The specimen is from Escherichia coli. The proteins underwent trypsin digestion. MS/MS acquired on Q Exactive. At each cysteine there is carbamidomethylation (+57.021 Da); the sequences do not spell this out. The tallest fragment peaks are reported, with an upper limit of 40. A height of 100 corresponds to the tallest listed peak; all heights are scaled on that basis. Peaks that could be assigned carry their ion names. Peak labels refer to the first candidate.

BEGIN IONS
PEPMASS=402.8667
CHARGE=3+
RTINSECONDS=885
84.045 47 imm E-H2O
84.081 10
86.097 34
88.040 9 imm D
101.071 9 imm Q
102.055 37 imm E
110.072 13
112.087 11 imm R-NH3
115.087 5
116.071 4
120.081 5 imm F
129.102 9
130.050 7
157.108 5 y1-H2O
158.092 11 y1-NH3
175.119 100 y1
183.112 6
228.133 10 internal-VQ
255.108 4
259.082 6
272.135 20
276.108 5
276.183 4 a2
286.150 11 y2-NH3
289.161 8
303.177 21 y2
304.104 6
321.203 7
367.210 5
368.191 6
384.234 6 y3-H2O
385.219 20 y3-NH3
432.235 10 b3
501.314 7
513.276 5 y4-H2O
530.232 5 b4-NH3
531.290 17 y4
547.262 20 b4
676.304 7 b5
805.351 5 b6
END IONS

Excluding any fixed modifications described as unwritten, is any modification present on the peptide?
The answer is no.

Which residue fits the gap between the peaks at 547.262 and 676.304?
Subtraction gives 129.042, which matches the residue mass of glutamate (E) (129.043).

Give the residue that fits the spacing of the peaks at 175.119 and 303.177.
The gap amounts to 128.058; the matching residue is glutamine (Q) at residue mass 128.059.

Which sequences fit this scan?
1. RFQDEEVQR: almost certain

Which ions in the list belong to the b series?
b3, b4, b5 and b6.

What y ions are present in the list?
y1, y2 and y4.

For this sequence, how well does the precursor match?
The calculated value is m/z 402.8669, and the resulting error is -0.5 ppm.